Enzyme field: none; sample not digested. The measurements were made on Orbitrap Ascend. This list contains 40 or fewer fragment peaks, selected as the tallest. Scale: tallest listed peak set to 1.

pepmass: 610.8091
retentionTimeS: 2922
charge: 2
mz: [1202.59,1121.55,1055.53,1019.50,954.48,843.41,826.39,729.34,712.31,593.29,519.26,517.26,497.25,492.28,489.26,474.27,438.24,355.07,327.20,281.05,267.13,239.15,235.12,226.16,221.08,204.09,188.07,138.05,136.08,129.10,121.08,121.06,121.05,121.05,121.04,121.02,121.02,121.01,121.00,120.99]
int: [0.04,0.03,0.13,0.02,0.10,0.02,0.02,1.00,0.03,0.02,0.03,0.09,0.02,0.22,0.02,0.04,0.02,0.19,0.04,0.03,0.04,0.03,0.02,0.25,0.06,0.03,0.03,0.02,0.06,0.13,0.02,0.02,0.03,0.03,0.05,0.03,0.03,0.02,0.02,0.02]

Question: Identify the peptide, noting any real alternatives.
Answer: RTQMPDPKTF - secure

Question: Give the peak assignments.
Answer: 226.16: internal PK, 267.13: y2, 327.20: internal PKT, 438.24: internal PDPK, 474.27: y4-H2O, 489.26: a4, 492.28: y4, 517.26: b4, 519.26: b9-H2O++, 712.31: b6-NH3, 729.34: b6, 826.39: b7, 954.48: b8, 1055.53: b9

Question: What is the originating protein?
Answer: Zinc finger protein 706 (ZNF706, Q9Y5V0), residues 45 to 54.

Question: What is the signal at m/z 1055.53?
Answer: The signal at m/z 1055.53 corresponds to b9, namely the first 9 residues (RTQMPDPKT), charge 1+.

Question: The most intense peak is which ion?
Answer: The ion observed at m/z 729.34 is b6. It represents the first 6 residues (RTQMPD), charge 1+.